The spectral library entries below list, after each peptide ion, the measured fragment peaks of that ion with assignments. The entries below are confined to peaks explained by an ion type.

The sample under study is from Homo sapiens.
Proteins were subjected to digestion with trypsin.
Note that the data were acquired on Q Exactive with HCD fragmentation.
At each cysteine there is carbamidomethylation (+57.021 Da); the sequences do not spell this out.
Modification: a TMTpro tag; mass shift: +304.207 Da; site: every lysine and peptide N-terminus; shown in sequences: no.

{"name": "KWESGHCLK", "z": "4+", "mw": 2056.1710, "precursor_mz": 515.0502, "msms": [[102.055, 2, "imm(E)"], [110.072, 100, "imm(H)"], [159.091, 3, "imm(W)"], [167.093, 5, "int GH-CO"], [195.087, 3, "int GH"], [298.096, 2, "int HC"], [305.214, 11, "cleaved tag"], [369.261, 8, "b1 2+"], [431.251, 2, "y4 2+"], [451.320, 44, "y1"], [462.301, 3, "b2 2+"], [526.822, 7, "b3 2+"], [561.334, 2, "b4-H2O 2+"], [564.403, 20, "y2"], [570.341, 8, "b4 2+"], [589.843, 2, "b5-H2O 2+"], [598.849, 29, "b5 2+"], [667.378, 3, "b6 2+"], [724.434, 15, "y3"], [1005.548, 2, "y6"]]}
ID confidence: 0.99

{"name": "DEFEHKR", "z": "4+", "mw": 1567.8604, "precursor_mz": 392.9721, "msms": [[102.055, 23, "imm(E)"], [110.072, 47, "imm(H)"], [120.081, 100, "imm(F)"], [158.093, 4, "y1-NH3"], [175.119, 28, "y1"], [249.098, 2, "int EH-H2O"], [267.109, 3, "int EH"], [304.214, 5, "y2 2+"], [305.215, 24, "cleaved tag"], [364.231, 3, "y3-NH3 2+"], [372.744, 16, "y3 2+"], [420.242, 56, "b1"], [437.265, 12, "y4 2+"], [510.801, 4, "y5 2+"], [521.289, 12, "a2"], [549.285, 20, "b2"], [696.354, 3, "b3"]]}
ID confidence: 0.99

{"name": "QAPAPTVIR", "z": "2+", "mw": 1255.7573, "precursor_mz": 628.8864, "msms": [[101.071, 10, "imm(Q)"], [112.087, 9, "imm(R-NH3)"], [158.092, 14, "y1-NH3"], [175.119, 100, "y1"], [240.134, 5, "int APA"], [271.176, 17, "y2-NH3"], [280.165, 25, "int PTV-H2O"], [288.203, 11, "y2"], [298.176, 32, "int PTV"], [305.214, 30, "cleaved tag"], [367.197, 12, "int PAPT"], [370.244, 5, "y3-NH3"], [387.271, 8, "y3"], [405.278, 20, "a1"], [411.259, 14, "int PTVI"], [433.273, 72, "b1"], [466.266, 14, "int PAPTV"], [476.314, 13, "a2"], [504.310, 61, "b2"], [568.345, 31, "y5-NH3"], [579.346, 8, "int PAPTVI"], [585.371, 22, "y5"], [601.364, 7, "b3"], [639.377, 5, "y6-NH3"], [644.404, 15, "a4"], [656.409, 6, "y6"], [672.399, 66, "b4"], [736.436, 17, "y7-NH3"], [753.462, 69, "y7"], [807.472, 11, "y8-NH3"], [824.498, 42, "y8"], [852.491, 9, "b6-H2O"], [870.502, 15, "b6"], [969.569, 9, "b7"]]}
ID confidence: 0.99

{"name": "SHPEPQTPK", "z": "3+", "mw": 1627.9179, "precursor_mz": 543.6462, "msms": [[101.071, 5, "imm(Q)"], [110.071, 60, "imm(H)"], [198.124, 8, "int PQ-CO"], [199.107, 20, "int TP"], [226.118, 53, "int PQ"], [227.102, 19, "int PE"], [230.114, 6, "int QT"], [265.156, 9, "b2 2+"], [274.690, 18, "y2 2+"], [305.214, 32, "cleaved tag"], [309.155, 13, "int PQT-H2O"], [313.681, 5, "b3 2+"], [316.209, 5, "y3-H2O 2+"], [324.156, 6, "int PEP"], [327.166, 18, "int PQT"], [364.251, 8, "a1"], [378.204, 24, "b4 2+"], [392.246, 62, "b1"], [426.730, 10, "b5 2+"], [451.319, 43, "y1"], [501.310, 46, "a2"], [511.293, 43, "b2-H2O"], [529.305, 100, "b2"], [548.373, 89, "y2"], [626.360, 5, "b3"], [649.418, 23, "y3"], [727.404, 14, "a4"], [755.400, 20, "b4"], [874.529, 12, "y5"]]}
ID confidence: 0.99